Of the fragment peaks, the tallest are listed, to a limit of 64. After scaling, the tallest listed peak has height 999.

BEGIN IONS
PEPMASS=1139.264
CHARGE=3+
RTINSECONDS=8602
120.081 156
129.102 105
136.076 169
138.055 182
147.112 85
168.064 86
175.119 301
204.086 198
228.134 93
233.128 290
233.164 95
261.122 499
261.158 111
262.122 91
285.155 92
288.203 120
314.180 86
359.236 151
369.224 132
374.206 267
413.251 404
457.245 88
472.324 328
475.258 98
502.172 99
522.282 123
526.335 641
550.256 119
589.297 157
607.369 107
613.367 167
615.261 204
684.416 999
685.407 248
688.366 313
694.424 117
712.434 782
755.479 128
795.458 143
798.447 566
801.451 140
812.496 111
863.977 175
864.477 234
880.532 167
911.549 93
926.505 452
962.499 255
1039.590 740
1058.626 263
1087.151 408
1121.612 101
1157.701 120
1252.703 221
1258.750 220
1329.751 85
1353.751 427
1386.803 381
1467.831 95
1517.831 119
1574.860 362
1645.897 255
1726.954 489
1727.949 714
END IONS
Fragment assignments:
mz,ion
136.076,Y immonium
175.119,y1
228.134,internal QV
233.128,internal PY-CO
261.122,internal PY
285.155,internal GQV
288.203,y2
314.180,b3
374.206,internal IPY
413.251,b4
472.324,y4
475.258,internal PYIT
526.335,b5
589.297,internal PYITN
613.367,b6
688.366,internal PYITNV
694.424,b7-H2O
712.434,b7
798.447,y7
863.977,y15^2
864.477,y15^2 M+1
926.505,y8
962.499,b9
1039.590,y9
1252.703,y11
1353.751,y12
1726.954,y15
1727.949,y15 M+1
Possible sequences:
1. KGQVLSVC(triox)VEEENIIPYITNVLQNPDLALR (confidence 0.85)
Modifications: trioxidation on C8 | Matched intensity: 58% | Backbone bonds with an ion: 15 of 29 | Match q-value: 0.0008

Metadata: The sample was sourced from Mus musculus. Membrane preparations extracted with 100 mM Na2CO3 pH 11, pellets solubilized in ComplexioLyte91, short SDS-PAGE, in-gel tryptic digestion; nanoLC C18 reversed-phase, LTQ Orbitrap XL (also Q Exactive HF-X), label-free quantification. Conditions of this sample: genotype: wild type; material: forebrain; extract: integral membrane fraction (carbonate-extracted); time: adult. Cleavage enzyme: trypsin.